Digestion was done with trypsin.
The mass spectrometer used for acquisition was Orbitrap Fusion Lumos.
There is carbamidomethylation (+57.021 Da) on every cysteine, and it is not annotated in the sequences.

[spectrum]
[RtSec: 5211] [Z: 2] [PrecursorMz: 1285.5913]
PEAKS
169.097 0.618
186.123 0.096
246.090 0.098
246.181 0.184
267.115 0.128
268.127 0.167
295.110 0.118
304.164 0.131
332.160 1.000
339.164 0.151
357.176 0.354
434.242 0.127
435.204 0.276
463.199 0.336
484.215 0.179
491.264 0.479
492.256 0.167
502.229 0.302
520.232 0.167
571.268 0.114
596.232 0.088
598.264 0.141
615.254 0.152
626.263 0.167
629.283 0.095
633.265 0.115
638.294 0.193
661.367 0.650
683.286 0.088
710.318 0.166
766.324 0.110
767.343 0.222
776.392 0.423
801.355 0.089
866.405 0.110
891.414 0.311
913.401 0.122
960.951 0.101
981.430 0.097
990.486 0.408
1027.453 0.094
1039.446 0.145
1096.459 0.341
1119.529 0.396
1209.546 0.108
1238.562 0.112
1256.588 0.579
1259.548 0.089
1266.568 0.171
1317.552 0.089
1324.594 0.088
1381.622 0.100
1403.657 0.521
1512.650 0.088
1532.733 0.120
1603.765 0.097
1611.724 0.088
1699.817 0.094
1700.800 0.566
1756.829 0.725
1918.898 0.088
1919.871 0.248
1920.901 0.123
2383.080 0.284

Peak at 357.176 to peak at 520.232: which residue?
The residue mass of tyrosine (Y) is 163.063, which matches the gap of 163.056.

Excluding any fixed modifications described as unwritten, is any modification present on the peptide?
The answer is no.

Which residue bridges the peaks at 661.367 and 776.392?
Subtraction gives 115.025, which matches the residue mass of aspartate (D) (115.027).

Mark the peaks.
PA internal 169.097, GGM internal 246.090, y2 246.181, YM-28 internal 267.115, b3-18 268.127, YM internal 295.110, PAY internal 332.160, b4-18 339.164, b4 357.176, y4 434.242, PAYM internal 463.199, y5 491.264, b5-18 502.229, b5 520.232, PAYMY internal 626.263, b6-18 633.265, y7 661.367, PAYMYG internal 683.286, PAQFHE internal 710.318, y8 776.392, y9 891.414, y10 990.486, b10 1039.446, y11 1119.529, y12-18 1238.562, y12 1256.588, y13 1403.657, y16 1699.817, y17 1756.829, y18 1919.871

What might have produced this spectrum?
STPAYMYGPAQFHEVDDGIGGMVK
Conf.: 99%
Also possible: n/a

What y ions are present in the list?
y2, y4, y5, y7, y8, y9, y10, y11, y12, y13, y16, y17 and y18.